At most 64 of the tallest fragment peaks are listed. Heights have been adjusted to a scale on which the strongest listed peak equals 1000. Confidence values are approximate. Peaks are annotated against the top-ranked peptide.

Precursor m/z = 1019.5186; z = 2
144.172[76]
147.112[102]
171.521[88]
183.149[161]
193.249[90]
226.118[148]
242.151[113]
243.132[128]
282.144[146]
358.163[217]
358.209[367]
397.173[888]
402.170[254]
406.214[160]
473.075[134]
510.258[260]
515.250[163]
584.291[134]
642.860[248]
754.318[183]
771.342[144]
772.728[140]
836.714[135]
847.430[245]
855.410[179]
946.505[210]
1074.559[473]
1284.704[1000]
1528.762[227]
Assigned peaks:
- y12+, 1284.704
- b4+, 397.173
- y10+, 1074.559
- y3+, 358.209
- b5+, 510.258
- y12++, 642.860
- y7+, 847.430
- y14+, 1528.762
- internal-DLE, 358.163
- y8+, 946.505
- b7+, 754.318
- b3+, 282.144
- internal-LE, 243.132
- internal-IGA, 242.151
- y1+, 147.112
Match: [Gln->pyro-Glu]-QVADLEDPIGAVTEMKPNK, 0.99
PTMs: cyclisation to pyroglutamate on the N-terminus
Theoretical neutral mass: 2037.0089 Da
Explained intensity: 71%
Protein: Gamma-glutamyl phosphate reductase (proA, B0MDN2)
Residues: 82-100
Neutral mass: 2037.023 Da
Residues whose order the peaks leave open: Q1-A3, E6-D7, P8-I9, G10-A11, T13-K16, P17-N18

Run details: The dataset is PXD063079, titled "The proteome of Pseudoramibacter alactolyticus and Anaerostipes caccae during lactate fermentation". Species in the dataset: Anaerostipes caccae and Pseudoramibacter alactolyticus. Conditions of this sample: material: cells; time: mid-exponential phase. Proteins were cut into peptides with trypsin. Data were collected with HCD fragmentation on Q Exactive.